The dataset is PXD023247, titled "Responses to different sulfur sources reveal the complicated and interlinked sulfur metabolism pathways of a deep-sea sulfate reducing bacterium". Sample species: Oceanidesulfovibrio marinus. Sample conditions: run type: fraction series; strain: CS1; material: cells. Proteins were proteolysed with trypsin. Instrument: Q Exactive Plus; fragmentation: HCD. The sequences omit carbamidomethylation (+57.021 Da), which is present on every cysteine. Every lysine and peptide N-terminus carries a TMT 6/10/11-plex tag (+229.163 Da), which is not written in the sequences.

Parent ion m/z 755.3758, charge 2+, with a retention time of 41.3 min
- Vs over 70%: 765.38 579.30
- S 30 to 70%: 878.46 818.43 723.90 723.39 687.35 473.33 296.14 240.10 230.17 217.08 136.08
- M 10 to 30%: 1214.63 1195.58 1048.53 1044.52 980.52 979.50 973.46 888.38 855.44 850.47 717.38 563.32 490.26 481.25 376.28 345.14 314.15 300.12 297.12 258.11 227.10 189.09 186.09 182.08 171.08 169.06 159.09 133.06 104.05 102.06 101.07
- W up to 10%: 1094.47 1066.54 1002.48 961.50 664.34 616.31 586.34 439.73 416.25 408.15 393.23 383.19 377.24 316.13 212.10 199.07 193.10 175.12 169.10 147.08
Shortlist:
  INEMTPELGYN: 70%
Neutral mass: 1508.737 Da
Assignments:
y1+	133.06
b3+	586.34
b4+	717.38
b5+	818.43
b7+	1044.52
b9+	1214.63
Imm-E	102.06
Imm-M	104.05
Imm-Y	136.08
whole tag	230.17